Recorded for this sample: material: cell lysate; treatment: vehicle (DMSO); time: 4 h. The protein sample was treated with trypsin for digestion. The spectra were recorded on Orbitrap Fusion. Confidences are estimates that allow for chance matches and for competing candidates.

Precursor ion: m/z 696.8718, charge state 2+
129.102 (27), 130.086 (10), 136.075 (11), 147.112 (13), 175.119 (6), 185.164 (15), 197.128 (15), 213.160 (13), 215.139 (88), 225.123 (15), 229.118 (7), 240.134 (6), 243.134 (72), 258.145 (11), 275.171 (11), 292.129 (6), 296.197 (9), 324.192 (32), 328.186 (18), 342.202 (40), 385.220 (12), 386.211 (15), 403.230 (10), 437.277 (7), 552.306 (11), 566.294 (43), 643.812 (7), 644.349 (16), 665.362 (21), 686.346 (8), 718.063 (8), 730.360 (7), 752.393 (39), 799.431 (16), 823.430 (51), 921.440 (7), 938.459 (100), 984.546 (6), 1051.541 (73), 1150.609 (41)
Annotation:
m/z 129.102: y1-H2O+
m/z 130.086: y1-NH3+
m/z 136.075: imm Y
m/z 147.112: y1+
m/z 185.164: internal-IV-CO
m/z 213.160: internal-IV
m/z 215.139: a2+
m/z 225.123: b2-H2O+
m/z 229.118: internal-LD
m/z 243.134: b2+
m/z 258.145: y2-NH3+
m/z 275.171: y2+
m/z 292.129: internal-YQ
m/z 324.192: b3-H2O+
m/z 328.186: internal-VLD
m/z 342.202: b3+
m/z 385.220: y3-H2O+
m/z 403.230: y3+
m/z 437.277: b4-H2O+
m/z 552.306: b5-H2O+
m/z 566.294: y4+
m/z 665.362: y5+
m/z 752.393: y6+
m/z 823.430: y7+
m/z 938.459: y8+
m/z 1051.541: y9+
m/z 1150.609: y10+
Call: EIVLDASVYQQK
Match confidence: 99%
PTMs: none | Precursor mass error: -0.4 ppm | Backbone bonds with an ion: 10 of 11 | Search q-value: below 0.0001 | From protein: Pyrophosphate--fructose 6-phosphate 1-phosphotransferase (pfp, C0D566) | Species: [Clostridium] asparagiforme